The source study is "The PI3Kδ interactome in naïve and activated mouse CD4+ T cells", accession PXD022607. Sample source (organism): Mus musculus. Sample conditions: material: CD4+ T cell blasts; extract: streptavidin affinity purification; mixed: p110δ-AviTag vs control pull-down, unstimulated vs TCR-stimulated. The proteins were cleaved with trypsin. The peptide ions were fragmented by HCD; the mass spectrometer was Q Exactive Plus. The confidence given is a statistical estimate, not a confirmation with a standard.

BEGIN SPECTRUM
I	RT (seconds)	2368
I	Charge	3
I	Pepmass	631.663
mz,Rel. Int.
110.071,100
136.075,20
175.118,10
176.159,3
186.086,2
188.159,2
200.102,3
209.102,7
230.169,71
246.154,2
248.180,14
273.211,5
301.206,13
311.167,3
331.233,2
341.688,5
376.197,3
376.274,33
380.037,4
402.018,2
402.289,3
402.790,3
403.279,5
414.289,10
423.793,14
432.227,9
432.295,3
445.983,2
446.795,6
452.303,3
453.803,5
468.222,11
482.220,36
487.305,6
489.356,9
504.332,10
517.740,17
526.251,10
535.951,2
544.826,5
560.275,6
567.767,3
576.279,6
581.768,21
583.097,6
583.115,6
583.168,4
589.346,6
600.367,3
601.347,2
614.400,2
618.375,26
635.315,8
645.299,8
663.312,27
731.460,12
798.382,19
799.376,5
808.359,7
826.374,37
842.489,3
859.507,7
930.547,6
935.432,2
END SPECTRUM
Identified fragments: 376.27 [y1 +K[+229.1629]], 504.33 [y2 +Q], 618.38 [y3 +N], 731.46 [y4 +I], 930.55 [y6 +AQ], 432.23 [b2 +[+229.1629]-SD], 576.28 [b4 +SG], 663.31 [b5 +S], 826.37 [b6 +Y], 482.22 [b7 2+ +H], 517.74 [b8 2+ +A], 581.77 [b9 2+ +Q], 487.31 [y2-NH3], 600.37 [y3-H2O], 601.35 [y3-NH3], 842.49 [y5-NH3], 645.30 [b5-H2O], 808.36 [b6-H2O], 635.32 [a5], 798.38 [a6], 200.10 [int. AQ], 209.10 [int. HA], 110.07 [imm. H], 136.08 [imm. Y], 230.17 [cleaved tag]
Ranking:
  [+229.1629]-SDSGSYHAQINQK[+229.1629] [confident, 99%]
PTMs: a TMT 6/10/11-plex tag on the N-terminus and a TMT 6/10/11-plex tag on K13
Matched intensity: 71%
Measured neutral mass: 1891.967 Da